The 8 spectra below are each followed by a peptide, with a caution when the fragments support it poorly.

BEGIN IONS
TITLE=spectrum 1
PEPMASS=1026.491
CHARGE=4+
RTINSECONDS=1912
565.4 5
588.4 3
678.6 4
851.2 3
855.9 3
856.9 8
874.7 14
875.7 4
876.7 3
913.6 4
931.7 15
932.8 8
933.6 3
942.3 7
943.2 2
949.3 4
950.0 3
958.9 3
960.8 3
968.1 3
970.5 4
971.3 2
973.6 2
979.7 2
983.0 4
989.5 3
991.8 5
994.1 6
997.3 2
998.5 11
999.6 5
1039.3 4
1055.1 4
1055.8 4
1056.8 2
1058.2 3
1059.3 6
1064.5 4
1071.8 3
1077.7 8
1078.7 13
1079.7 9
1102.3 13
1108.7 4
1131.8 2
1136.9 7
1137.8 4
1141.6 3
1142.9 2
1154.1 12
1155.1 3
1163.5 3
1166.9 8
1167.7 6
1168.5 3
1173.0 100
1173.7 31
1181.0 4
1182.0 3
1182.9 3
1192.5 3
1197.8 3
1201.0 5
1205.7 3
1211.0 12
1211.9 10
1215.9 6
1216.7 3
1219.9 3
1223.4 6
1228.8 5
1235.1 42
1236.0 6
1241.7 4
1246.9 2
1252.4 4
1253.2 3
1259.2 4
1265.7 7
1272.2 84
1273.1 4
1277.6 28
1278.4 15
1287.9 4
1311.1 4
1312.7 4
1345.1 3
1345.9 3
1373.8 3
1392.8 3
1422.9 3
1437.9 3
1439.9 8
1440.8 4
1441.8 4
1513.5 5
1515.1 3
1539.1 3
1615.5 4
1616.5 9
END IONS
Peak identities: 565.4 is y4+ | 678.6 is y5+ +L | 874.7 is y7+ +PV | 931.7 is y8+ +G | 1078.7 is y9+ +F | 1439.9 is y12+ +PTY | 1211.0 is y31+++ | 1277.6 is y33+++ +QA | 588.4 is b5+ | 1166.9 is y30-H2O+++ | 1102.3 is b20-H2O++ or y28+++ | 875.7 is y7+ isotope | 932.8 is y8+ isotope | 1079.7 is y9+ isotope | 1440.8 is y12+ isotope
Candidate peptides:
1. LC(cam)QADPDLDSDKDETGAYLID(cam)RDPTYFGPVLNYLR (confidence 45%)
2. LC(cam)QADPDLDSDKDETGAYLIDRD(cam)PTYFGPVLNYLR (confidence 25%)
3. another sequence or form (confidence 30%)
Positional isomers that this scan does not fully resolve.

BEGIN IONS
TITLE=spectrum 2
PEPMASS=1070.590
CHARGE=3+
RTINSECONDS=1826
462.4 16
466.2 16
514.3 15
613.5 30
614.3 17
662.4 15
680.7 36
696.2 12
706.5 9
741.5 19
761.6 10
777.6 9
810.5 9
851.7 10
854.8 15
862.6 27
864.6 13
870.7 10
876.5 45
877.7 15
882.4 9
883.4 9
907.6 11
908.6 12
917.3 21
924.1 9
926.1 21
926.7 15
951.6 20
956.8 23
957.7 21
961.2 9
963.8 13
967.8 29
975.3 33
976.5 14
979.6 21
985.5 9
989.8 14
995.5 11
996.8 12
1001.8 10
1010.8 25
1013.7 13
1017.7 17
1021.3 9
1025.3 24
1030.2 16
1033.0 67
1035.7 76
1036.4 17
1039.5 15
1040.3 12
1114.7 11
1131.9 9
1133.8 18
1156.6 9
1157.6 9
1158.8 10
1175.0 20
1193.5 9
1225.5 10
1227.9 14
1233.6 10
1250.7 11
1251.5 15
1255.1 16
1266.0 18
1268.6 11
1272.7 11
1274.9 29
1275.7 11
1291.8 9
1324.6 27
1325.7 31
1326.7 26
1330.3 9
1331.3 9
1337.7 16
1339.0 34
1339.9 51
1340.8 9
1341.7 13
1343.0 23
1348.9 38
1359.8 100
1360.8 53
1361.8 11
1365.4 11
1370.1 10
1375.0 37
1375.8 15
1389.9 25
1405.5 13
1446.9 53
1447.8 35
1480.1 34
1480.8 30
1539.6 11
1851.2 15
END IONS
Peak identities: 462.4 is y4+ | 662.4 is y6+ +EA | 761.6 is y7+ +V | 862.6 is y8+ +T | 1133.8 is y11+ +GTL | 1359.8 is y13+ +PE | 680.7 is y13++ | 1446.9 is y14+ +S | 1348.9 is y27++ | 1405.5 is y28++ +L | 514.3 is b4+ | 864.6 is b8+ | 979.6 is b9+ +D | 1389.9 is b13+ | 926.1 is b18++ | 1039.5 is b20++ +PE | 1175.0 is b23++ +GTL | 1225.5 is b24++ +T | 1274.9 is b25++ +V | 1339.0 is b26++ +E | 1375.0 is b27++ +A | 1480.1 is b29++ +PL | 1030.2 is b20-H2O++ | 1330.3 is b26-H2O++ | 951.6 is a9+ or y19-H2O++ | 1360.8 is y13+ isotope | 1447.8 is y14+ isotope
Candidate peptides:
1. K(+8)YTLPPGVDPTLVSSSLSPEGTLTVEAPLPK(+8) (confidence 99%)

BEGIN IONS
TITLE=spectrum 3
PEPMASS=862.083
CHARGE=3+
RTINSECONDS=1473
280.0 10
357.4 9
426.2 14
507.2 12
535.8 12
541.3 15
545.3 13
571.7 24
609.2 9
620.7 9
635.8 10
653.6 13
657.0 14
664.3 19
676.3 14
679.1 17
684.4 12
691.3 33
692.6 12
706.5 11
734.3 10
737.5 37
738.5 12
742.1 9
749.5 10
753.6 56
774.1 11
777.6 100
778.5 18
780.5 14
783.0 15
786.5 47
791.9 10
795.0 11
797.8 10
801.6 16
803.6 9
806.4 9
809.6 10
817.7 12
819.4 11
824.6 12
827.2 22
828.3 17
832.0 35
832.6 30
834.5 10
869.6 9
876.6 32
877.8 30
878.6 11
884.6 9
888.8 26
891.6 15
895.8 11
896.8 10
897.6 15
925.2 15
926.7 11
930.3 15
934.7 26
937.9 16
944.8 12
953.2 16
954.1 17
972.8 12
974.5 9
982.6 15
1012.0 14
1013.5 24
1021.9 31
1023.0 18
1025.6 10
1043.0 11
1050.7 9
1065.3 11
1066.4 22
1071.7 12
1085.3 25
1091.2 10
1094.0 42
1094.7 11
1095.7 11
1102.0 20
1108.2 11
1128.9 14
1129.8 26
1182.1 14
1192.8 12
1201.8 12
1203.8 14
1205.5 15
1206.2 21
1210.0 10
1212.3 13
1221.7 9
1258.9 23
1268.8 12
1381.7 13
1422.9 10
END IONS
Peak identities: 545.3 is y4+ | 676.3 is y5+ +M | 777.6 is y6+ +T | 876.6 is y7+ +V | 1013.5 is y8+ +H | 803.6 is y12++ | 832.0 is y13++ +G | 888.8 is y14++ +L | 953.2 is y15++ +E | 1021.9 is y16++ +H | 1065.3 is y17++ +S | 1094.0 is y18++ +G | 809.6 is b8+ | 1205.5 is b21++ | 786.5 is b14++ or y20+++ | 778.5 is y6+ isotope
Candidate peptides:
1. EVVAGSHELGQD(cam)YEHVTMLQER (confidence 45%)
2. EVVAGSHELGQDYE(cam)HVTMLQER (confidence 10%)
3. EVVAGSH(cam)ELGQDYEHVTMLQER (confidence 5%)
4. another sequence or form (confidence 40%)
Positional isomers that this scan does not fully resolve.

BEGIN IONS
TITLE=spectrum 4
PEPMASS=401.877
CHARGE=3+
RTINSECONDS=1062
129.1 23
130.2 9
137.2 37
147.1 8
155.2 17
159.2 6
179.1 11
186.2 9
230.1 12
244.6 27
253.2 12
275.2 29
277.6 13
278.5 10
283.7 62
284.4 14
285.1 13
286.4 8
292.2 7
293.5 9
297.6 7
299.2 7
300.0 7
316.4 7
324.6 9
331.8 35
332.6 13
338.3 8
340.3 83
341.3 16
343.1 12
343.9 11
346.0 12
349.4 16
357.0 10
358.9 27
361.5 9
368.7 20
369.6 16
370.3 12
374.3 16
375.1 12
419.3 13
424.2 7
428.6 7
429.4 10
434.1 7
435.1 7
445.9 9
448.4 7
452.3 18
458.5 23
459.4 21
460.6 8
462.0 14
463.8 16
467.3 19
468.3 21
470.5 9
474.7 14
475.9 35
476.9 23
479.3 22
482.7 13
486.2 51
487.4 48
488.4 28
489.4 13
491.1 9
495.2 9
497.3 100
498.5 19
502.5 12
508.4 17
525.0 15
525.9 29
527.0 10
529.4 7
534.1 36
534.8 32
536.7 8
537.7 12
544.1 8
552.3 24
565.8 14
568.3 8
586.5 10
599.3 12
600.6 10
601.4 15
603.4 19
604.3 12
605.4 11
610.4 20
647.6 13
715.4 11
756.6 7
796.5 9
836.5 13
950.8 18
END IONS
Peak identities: 155.2 is y1+ +K(+8) | 601.4 is y5+ | 603.4 is b5+ | 137.2 is y1-H2O+ | 292.2 is y5-H2O++ | 358.9 is y6++ or b6++
Candidate peptides:
1. VQIFDLM(ox)DAK(+8) (confidence 30%)
2. DPTM(ox)GSPKVQK (confidence 10%)
3. another sequence or form (confidence 60%)
More than one sequence is compatible with the scan.

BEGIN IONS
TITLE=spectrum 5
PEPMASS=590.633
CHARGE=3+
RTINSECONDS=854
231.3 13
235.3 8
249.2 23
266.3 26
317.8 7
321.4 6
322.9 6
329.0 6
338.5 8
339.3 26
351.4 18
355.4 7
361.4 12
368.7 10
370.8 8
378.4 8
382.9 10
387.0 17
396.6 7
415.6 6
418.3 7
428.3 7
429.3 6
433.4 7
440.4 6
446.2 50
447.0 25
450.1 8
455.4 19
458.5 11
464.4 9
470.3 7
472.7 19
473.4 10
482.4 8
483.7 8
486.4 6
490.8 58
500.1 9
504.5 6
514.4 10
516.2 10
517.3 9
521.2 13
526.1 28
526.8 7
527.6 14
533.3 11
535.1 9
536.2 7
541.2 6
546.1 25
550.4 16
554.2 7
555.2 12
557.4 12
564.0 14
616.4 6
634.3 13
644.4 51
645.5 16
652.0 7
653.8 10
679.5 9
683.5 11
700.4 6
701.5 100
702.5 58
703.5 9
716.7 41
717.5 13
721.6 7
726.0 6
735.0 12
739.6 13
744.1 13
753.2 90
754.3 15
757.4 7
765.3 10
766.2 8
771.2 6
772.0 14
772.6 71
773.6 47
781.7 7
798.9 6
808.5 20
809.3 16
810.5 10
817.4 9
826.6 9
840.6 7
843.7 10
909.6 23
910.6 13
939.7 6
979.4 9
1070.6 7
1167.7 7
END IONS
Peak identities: 339.3 is y3+ +PSK(+8) | 644.4 is y6+ +PAH | 322.9 is y6++ | 701.5 is y7+ +G | 351.4 is y7++ | 772.6 is y8+ +A | 387.0 is y8++ | 843.7 is y9+ +A | 753.2 is y16++ | 266.3 is b2+ +HQ | 739.6 is b7+ | 500.1 is b10++ +STA | 564.0 is b12++ +AG | 716.7 is b15++ +PAH | 321.4 is y3-H2O+ | 683.5 is y7-H2O+ | 249.2 is b2-NH3+ | 446.2 is b4-H2O+ | 533.3 is b5-H2O+ | 634.3 is b6-H2O+ | 455.4 is b9-H2O++ | 490.8 is b10-H2O++ | 464.4 is b4+ or b9++ | 645.5 is y6+ isotope | 702.5 is y7+ isotope
Candidate peptides:
1. HQPTSTSSTAAGPAHPSK(+8) (confidence 99%)

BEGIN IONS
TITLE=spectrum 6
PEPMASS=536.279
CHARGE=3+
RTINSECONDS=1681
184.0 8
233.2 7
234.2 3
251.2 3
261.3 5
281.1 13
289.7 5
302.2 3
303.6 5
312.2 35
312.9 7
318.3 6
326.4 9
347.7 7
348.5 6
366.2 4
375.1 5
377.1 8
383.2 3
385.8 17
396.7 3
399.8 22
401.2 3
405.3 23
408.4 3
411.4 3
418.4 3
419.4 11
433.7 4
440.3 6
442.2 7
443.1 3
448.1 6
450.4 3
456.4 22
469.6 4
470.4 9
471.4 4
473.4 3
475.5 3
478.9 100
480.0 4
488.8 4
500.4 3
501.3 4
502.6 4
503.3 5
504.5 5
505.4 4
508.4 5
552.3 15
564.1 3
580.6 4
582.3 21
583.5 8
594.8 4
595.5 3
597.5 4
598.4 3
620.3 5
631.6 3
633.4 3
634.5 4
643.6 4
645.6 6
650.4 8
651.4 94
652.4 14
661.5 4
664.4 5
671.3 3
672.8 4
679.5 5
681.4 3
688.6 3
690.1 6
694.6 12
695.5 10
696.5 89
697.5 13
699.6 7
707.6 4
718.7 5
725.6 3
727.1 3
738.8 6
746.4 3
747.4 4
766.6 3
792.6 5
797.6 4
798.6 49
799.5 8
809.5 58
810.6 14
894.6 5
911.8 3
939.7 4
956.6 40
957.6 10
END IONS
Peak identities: 318.3 is y2+ +YK(+8) | 419.4 is y3+ +T | 582.3 is y4+ +Y | 696.5 is y5+ +N | 809.5 is y6+ +I | 405.3 is y6++ | 956.6 is y7+ +F | 478.9 is y7++ | 251.2 is b2+ +NK(+8) | 366.2 is b3+ +D | 552.3 is b4+ +W | 651.4 is b5+ +V | 326.4 is b5++ | 798.6 is b6+ +F | 399.8 is b6++ | 456.4 is b7++ +I | 633.4 is b5-H2O+ | 583.5 is y4+ isotope | 652.4 is b5+ isotope | 697.5 is y5+ isotope | 799.5 is b6+ isotope | 810.6 is y6+ isotope | 957.6 is y7+ isotope
Candidate peptides:
1. NK(+8)DWVFINYTYK(+8) (confidence 99%)

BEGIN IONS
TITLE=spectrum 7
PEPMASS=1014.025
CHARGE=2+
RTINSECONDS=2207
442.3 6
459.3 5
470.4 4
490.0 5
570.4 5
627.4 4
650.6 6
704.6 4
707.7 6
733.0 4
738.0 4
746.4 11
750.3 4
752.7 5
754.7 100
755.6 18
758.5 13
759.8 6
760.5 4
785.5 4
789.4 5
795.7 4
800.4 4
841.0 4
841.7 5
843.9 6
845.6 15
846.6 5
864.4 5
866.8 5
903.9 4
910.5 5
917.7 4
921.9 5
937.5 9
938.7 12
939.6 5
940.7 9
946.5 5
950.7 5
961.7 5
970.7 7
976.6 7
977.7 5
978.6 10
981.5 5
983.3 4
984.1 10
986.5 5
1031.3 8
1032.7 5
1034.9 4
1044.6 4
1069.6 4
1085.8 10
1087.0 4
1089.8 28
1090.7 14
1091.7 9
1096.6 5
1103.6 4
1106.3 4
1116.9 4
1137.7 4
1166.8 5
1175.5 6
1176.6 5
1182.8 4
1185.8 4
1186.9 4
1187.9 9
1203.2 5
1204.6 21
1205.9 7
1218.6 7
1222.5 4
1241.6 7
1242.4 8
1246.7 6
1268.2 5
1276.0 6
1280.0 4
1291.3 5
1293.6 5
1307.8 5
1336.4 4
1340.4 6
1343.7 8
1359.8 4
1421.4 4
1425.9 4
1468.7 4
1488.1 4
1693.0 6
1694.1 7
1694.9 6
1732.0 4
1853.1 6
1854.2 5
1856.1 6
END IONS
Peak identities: 459.3 is y4+ | 758.5 is y6+ +WI | 845.6 is y7+ +S | 976.6 is y8+ +M | 1089.8 is y9+ +L | 1204.6 is y10+ +D | 754.7 is y12++ +FR | 938.7 is b7+ | 1182.8 is b9+ +LM | 1853.1 is b15+ | 1693.0 is y14-NH3+ | 910.5 is a7+ | 846.6 is y7+ isotope | 939.6 is b7+ isotope | 977.7 is y8+ isotope | 1090.7 is y9+ isotope | 1694.1 is y14-NH3+ isotope | 1854.2 is b15+ isotope
Candidate peptides:
1. (cam)-FLSDFRDLMSWINGIR (confidence 55%)
2. FLSD(cam)FRDLMSWINGIR (confidence 10%)
3. another sequence or form (confidence 35%)
Positional isomers that this scan does not fully resolve.

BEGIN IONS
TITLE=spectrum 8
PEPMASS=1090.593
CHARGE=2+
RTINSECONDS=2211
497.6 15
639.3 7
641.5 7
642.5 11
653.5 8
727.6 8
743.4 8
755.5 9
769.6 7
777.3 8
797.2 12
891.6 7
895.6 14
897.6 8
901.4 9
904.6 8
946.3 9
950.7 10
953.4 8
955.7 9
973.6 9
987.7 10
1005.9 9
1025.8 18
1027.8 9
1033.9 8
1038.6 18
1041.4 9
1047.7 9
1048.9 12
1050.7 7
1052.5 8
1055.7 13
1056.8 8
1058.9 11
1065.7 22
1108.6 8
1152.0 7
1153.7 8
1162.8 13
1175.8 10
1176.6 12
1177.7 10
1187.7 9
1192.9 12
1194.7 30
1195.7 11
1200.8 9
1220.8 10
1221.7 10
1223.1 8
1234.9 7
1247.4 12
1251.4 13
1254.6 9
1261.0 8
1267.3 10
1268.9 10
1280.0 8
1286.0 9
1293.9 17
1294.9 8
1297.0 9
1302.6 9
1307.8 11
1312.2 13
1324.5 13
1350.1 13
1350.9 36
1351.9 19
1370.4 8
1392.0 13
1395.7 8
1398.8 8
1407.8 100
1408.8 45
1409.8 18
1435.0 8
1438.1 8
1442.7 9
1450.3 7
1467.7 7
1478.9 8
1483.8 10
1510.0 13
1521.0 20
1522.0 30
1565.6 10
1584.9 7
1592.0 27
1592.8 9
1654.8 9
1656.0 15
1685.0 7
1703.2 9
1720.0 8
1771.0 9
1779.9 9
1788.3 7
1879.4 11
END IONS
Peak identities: 653.5 is y5+ | 895.6 is y7+ +LE | 1065.7 is y9+ +GI | 1194.7 is y10+ +E | 1293.9 is y11+ +V | 1350.9 is y12+ +G | 1407.8 is y13+ +G | 1521.0 is y14+ +L | 1592.0 is y15+ +A | 1720.0 is y16+ +Q | 1398.8 is b14+ | 755.5 is b7-H2O+ | 1510.0 is b15-H2O+ | 1195.7 is y10+ isotope | 1294.9 is y11+ isotope | 1351.9 is y12+ isotope | 1408.8 is y13+ isotope | 1592.8 is y15+ isotope
Candidate peptides:
1. TDMIQALGGVEGILEHTLFK(+8) (confidence 99%)

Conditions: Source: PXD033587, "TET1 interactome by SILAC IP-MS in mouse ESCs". The biological material was derived from Mus musculus. Conditions of this sample: material: embryonic stem cells; silac mix: empty vector IP (light) vs Tet1 FLAG IP (heavy). Protease: trypsin. Instrument = LTQ Orbitrap Velos; fragmentation = CID. Fragment masses are of low resolution, good to about 0.5 m/z.